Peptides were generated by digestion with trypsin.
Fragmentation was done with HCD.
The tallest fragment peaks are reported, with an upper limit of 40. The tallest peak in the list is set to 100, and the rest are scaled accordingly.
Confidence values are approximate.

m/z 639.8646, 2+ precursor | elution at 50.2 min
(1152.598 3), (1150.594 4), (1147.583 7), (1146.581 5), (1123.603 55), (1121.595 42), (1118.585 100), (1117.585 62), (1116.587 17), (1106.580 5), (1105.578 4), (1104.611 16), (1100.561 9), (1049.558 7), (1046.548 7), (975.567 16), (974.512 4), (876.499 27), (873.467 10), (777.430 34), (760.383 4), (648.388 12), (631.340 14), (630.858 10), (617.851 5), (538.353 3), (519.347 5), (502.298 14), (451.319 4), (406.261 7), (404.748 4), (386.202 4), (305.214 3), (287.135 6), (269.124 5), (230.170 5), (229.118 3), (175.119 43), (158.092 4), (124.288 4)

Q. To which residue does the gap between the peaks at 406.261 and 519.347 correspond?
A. It works out to 113.086, which fits leucine or isoleucine (L/I) (residue mass 113.084).

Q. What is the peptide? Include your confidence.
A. (+304.21)-TLEEVVER
Confidence: 0.99

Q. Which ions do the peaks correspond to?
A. 175.12 y1 +R | 502.30 y4 +VVE | 631.34 y5 +E | 760.38 y6 +E | 873.47 y7 +L | 406.26 b1 +(+304.21)-T | 519.35 b2 +L | 648.39 b3 +E | 777.43 b4 +E | 876.50 b5 +V | 975.57 b6 +V | 1104.61 b7 +E | 158.09 y1-NH3 | 287.14 y2-NH3 | 386.20 y3-NH3 | 630.86 prec-H2O 2+ | 305.21 cleaved tag

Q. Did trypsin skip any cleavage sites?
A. None were missed.

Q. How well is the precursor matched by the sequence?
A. Theoretical m/z = 639.8649, thus error = -0.4 ppm.